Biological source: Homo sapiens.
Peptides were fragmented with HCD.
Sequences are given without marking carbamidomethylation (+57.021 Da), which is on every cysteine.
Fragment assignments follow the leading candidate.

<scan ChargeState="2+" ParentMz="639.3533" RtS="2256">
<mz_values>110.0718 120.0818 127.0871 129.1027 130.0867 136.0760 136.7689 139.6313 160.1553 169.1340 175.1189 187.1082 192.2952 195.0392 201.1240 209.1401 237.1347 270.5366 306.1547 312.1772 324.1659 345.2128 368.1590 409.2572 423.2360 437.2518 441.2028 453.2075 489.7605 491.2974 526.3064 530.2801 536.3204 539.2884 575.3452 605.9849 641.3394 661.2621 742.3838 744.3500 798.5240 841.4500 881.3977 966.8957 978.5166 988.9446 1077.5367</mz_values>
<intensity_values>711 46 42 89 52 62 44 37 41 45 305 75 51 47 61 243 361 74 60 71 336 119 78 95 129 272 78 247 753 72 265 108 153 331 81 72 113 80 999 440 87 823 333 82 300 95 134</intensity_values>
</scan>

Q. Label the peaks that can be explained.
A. H immonium (110.0718) | y1+ (175.1189) | internal-SV (187.1082) | b2+ (201.1240) | internal-VH-CO (209.1401) | internal-VH (237.1347) | internal-SVH-H2O (306.1547) | y2+ (312.1772) | internal-SVH (324.1659) | a4+ (409.2572) | internal-SVHV (423.2360) | b4+ (437.2518) | internal-HVTD (453.2075) | y8++ (489.7605) | y4+ (526.3064) | y9-H2O++ (530.2801) | b5+ (536.3204) | y9++ (539.2884) | y5+ (641.3394) | y6+ (742.3838) | y7+ (841.4500) | y8+ (978.5166)

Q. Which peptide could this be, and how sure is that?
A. LSVHVTDLTHR
Probability: 0.99
Other candidates: none in contention

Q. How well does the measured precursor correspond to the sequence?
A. The error is +2.6 ppm relative to the theoretical m/z of 639.3517.

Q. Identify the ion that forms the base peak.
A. That's y6+ at m/z 742.3838, in other words the last 6 residues (TDLTHR), charge 1+.

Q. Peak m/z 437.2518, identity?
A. m/z 437.2518 is due to b4+, that is, the first 4 residues (LSVH), charge 1+.